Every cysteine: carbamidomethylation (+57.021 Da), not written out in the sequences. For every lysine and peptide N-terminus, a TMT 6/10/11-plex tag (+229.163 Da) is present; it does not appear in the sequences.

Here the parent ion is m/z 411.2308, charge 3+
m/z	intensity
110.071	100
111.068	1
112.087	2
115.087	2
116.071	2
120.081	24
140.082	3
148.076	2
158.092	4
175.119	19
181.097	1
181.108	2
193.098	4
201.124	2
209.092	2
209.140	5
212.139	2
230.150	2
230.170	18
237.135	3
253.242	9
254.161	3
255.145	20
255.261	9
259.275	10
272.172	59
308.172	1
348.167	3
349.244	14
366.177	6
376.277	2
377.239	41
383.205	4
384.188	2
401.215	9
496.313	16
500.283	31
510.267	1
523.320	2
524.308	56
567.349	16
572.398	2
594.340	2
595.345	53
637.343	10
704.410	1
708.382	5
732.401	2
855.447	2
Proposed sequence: FFAHVEPR
Chance of being right: 99%
PTMs: only the fixed ones; Elemental formula: C56[13C]4H87N14[15N]O13; Precursor mass error: -0.5 ppm; Intensity explained: 90%; Bonds covered: 7 of 7; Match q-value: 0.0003; Source protein: Cilia- and flagella-associated protein 161 (MGAL_10B009340, A0A8B6F3H7); Residues: 83-90; Protein's organism: Mytilus galloprovincialis; Order taken from the database: none
Peaks accounted for: imm H at 110.071 | imm R-NH3 at 112.087 | imm F at 120.081 | y1-NH3+ at 158.092 | y1+ at 175.119 | int HV-CO at 209.140 | intact tag at 230.170 | int HV at 237.135 | y2-H2O+ at 254.161 | y2-NH3+ at 255.145 | y2+ at 272.172 | int AHV at 308.172 | int HVE-H2O at 348.167 | a1+ at 349.244 | int HVE at 366.177 | b1+ at 377.239 | y3-H2O+ at 383.205 | y3-NH3+ at 384.188 | y3+ at 401.215 | a2+ at 496.313 | y4+ at 500.283 | b2+ at 524.308 | a3+ at 567.349 | b3+ at 595.345 | y5+ at 637.343 | a4+ at 704.410 | y6+ at 708.382 | b4+ at 732.401 | y7+ at 855.447

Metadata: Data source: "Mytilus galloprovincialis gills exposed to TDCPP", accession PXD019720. The sample derives from Mytilus galloprovincialis. Conditions of this sample: run type: fraction series; material: gills; mixed conditions: control, solvent control (acetone) and TDCPP 10 µg/L at 7 and 28 days; extract: high pH reversed-phase peptide fraction; fraction: fraction 6. The sample was digested using trypsin. Tandem mass spectra were obtained on LTQ Orbitrap Elite.